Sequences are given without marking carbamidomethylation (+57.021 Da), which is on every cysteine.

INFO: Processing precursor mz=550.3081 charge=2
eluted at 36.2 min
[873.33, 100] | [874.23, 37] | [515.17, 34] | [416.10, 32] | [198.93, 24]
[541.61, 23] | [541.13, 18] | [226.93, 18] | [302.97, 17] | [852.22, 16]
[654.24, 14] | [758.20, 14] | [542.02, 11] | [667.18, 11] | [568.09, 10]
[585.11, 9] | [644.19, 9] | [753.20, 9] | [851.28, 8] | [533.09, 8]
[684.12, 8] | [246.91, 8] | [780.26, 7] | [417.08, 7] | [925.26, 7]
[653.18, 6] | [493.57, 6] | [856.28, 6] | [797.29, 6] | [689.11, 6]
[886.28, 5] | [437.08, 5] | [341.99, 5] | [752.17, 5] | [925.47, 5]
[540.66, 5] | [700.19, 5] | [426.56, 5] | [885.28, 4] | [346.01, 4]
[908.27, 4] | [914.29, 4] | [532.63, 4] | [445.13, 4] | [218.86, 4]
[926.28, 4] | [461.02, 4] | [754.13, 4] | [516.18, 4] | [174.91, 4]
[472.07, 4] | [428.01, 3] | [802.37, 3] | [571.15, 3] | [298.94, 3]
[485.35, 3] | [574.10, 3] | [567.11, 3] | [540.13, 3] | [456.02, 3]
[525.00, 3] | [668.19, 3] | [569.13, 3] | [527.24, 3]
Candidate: LIDNEVIQR
Posterior probability: 0.99
Modifications: none; Calculated monoisotopic mass: 1098.6033 Da; Precursor mass error: -1.5 ppm; Backbone bonds with an ion: 8 of 8; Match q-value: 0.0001; Protein match: ATP-dependent protease ATPase subunit HslU (hslU, B5ZV99); Stretches of unproven order: none
Assignments:
* 174.91 = y1
* 198.93 = a2
* 226.93 = b2
* 302.97 = y2
* 341.99 = b3
* 416.10 = y3
* 417.08 = y3 13C
* 437.08 = y7²⁺
* 456.02 = b4
* 493.57 = y8²⁺
* 515.17 = y4
* 516.18 = y4 13C
* 541.13 = p-H2O²⁺
* 567.11 = b5-H2O
* 568.09 = b5-NH3
* 569.13 = b5-NH3 13C
* 585.11 = b5
* 644.19 = y5
* 667.18 = b6-NH3
* 668.19 = b6-NH3 13C
* 684.12 = b6
* 758.20 = y6
* 780.26 = b7-NH3
* 797.29 = b7
* 856.28 = y7-NH3
* 873.33 = y7
* 874.23 = y7 13C
* 908.27 = b8-NH3
* 925.26 = b8

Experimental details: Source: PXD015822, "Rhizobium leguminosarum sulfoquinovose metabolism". The biological material was derived from Rhizobium cf. leguminosarum. Proteins were cut into peptides with trypsin. Which instrument and fragmentation? LTQ Orbitrap Elite and CID. Low-resolution MS/MS; allow 0.5 m/z on fragment masses.